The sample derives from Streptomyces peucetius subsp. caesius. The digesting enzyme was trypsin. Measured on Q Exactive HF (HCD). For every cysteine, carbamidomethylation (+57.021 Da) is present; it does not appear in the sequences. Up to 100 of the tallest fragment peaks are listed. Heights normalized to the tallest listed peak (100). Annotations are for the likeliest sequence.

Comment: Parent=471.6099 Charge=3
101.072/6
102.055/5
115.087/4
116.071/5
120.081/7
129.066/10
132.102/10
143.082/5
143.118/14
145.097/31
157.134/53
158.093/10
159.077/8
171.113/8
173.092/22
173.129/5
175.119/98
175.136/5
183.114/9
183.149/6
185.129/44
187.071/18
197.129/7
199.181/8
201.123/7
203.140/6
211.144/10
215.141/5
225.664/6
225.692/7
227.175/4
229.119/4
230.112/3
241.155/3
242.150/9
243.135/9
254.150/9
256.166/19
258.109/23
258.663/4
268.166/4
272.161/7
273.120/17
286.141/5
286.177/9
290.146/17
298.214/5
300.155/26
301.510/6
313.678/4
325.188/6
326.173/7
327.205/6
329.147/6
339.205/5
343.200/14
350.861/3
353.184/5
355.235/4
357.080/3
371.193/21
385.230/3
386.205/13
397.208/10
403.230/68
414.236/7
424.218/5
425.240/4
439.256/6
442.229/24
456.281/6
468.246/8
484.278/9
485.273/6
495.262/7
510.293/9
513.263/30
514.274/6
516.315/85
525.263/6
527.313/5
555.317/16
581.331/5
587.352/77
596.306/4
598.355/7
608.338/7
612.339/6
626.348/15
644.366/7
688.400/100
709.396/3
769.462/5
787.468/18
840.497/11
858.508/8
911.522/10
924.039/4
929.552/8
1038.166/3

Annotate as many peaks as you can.
y6	688.400
y1	175.119
y4	516.315
y5	587.352
y3	403.230
a2	157.134
b2	185.129
int(TA-28)	145.097
int(GEL)	300.155
int(AGE)	258.109
int(TA)	173.092
b4	371.193
int(LAA)	256.166
int(GE)	187.071
y7	787.468
y2	290.146
y2-17	273.120
b6	555.317
b7	626.348
int(AV-28)	143.118
a4	343.200
y3-17	386.205
y8-18	840.497
int(AG)	129.066
y1-17	158.093
int(TAL)	286.177
int(VT-18)	183.114
b5	484.278
int(AVT-18)	254.150
b3	242.150
int(EL)	243.135
y8	858.508
int(AV)	171.113
int(LL-28)	199.181
int(GE-28)	159.077
int(VT)	201.123
int(AVT)	272.161
b7-18	608.338
a7	598.355
int(AG-28)	101.072
a5	456.281
int(VT-28)	173.129
immonium E	102.055
int(ALL)	298.214
b4-18	353.184
int(EL-28)	215.141
y7-18	769.462
int(AA)	143.082
int(AA-28)	115.087
int(LD)	229.119
int(LL)	227.175
int(TAL-18)	268.166
y4^2+	258.663
int(LAAV)	355.235
y7-18^2+	385.230

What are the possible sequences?
LAGELAAVTALLDR
Confidence: very high, 99%